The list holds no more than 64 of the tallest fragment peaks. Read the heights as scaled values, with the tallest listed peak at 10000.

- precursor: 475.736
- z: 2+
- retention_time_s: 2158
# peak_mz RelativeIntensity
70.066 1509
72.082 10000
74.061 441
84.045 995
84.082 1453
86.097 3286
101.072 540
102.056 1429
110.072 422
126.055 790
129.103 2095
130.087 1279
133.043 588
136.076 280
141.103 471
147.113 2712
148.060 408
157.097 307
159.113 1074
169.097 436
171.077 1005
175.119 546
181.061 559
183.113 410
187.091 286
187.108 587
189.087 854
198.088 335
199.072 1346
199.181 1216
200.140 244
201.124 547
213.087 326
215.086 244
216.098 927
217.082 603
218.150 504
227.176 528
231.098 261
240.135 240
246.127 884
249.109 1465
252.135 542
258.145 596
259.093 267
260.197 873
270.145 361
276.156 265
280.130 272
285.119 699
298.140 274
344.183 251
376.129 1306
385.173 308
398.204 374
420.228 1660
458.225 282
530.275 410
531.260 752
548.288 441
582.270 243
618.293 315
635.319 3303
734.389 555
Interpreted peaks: 72.082 Imm-V; 635.319 y5; 86.097 Imm-L/I; 147.113 y1; 129.103 y1-18; 420.228 y3; 84.082 Imm-K-17; 102.056 a1; 199.072 b2-18; 376.129 int. SQC[Carbamidomethyl]; 130.087 y1-17; 159.113 int. SV-28; 84.045 Imm-E-18; 216.098 int. SQ; 260.197 y2; 189.087 a2; 531.260 y4-17; 217.082 b2; 133.043 Imm-C(cam); 187.108 int. SV; 734.389 y6; 101.072 Imm-Q; 548.288 y4; 169.097 int. SV-18; 530.275 y4-18; 198.088 int. SQ-18; 618.293 y5-17; 385.173 b4-18; 298.140 b3-18
Match: ESVSQC[Carbamidomethyl]IK - secure, 99%
Modified residues: carbamidomethylation on C6 | Neutral mass: 949.457 Da

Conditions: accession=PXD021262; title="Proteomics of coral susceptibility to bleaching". Conditions of this sample: organism: Montipora capitata; material: coral tissue and skeletal matrix. Enzymatic digestion was performed using trypsin. The fragmentation method was HCD, and the measurements were made on Q Exactive.